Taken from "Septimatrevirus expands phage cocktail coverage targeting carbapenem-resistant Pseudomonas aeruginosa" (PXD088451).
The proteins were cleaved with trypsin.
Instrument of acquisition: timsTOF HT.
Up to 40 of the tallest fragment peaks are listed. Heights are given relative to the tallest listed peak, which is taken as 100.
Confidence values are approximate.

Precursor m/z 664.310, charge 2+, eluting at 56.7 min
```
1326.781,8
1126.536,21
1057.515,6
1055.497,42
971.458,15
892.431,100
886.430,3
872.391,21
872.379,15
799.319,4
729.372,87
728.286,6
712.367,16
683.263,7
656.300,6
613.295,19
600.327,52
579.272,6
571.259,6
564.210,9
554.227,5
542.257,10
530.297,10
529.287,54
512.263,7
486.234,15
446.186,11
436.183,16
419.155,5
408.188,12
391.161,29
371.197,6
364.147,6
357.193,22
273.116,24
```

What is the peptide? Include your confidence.
SNAYYEAPWAR
Assignment confidence: 0.99

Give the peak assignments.
892.431 (y7); 729.372 (y6); 529.287 (y4); 600.327 (y5); 1055.497 (y8); 273.116 (b3); 1126.536 (y9); 436.183 (b4); 408.188 (a4); 512.263 (y4-NH3); 728.286 (b6); 419.155 (b4-NH3); 799.319 (b7)

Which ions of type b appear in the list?
b3, b4, b6 and b7.

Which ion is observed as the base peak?
For m/z 892.431, the assignment is y7: the last 7 residues (YEAPWAR), charge 1+.

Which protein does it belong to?
Virion protein (A0A6M4B745, Pseudomonas phage), residues 97 to 107.